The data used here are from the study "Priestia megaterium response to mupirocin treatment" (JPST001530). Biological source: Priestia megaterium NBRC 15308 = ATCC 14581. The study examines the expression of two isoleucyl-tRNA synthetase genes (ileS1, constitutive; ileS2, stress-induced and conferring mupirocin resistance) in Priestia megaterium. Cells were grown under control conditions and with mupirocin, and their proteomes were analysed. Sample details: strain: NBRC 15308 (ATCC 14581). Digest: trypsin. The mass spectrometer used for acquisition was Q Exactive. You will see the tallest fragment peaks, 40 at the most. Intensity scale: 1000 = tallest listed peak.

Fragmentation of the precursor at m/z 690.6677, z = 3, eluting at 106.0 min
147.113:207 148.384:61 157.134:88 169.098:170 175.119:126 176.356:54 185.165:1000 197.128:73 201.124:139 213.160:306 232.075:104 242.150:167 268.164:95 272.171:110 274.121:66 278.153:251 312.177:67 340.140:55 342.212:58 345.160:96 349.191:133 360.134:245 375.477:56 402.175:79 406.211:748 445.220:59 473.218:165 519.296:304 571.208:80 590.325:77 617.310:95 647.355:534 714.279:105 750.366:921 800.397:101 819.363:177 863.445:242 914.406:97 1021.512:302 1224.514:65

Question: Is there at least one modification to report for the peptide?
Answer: None to report.

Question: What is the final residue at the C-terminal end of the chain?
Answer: The residue is lysine (K).

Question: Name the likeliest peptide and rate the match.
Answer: VISSTESDMVSAICGAIGAMK
Match confidence: 99%

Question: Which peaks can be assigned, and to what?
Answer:
147.11 y1
278.15 y2
349.19 y3
406.21 y4
519.30 y5
590.33 y6
647.36 y7
750.37 y8
863.45 y9
1021.51 y11
213.16 b2
617.31 b6
819.36 b8
185.17 a2
201.12 int(IS)
232.08 int(CGA)
242.15 int(GAI)
274.12 int(ICG)
345.16 int(AICG)

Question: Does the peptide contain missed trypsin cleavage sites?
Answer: None were missed.

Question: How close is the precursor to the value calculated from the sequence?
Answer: The calculated m/z equals 690.6687; accordingly, the error equals -1.5 ppm.

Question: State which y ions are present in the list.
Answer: y1, y2, y3, y4, y5, y6, y7, y8, y9 and y11.

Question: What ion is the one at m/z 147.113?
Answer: The ion at m/z 147.113 is y1, corresponding to the last residue (K), charge 1+.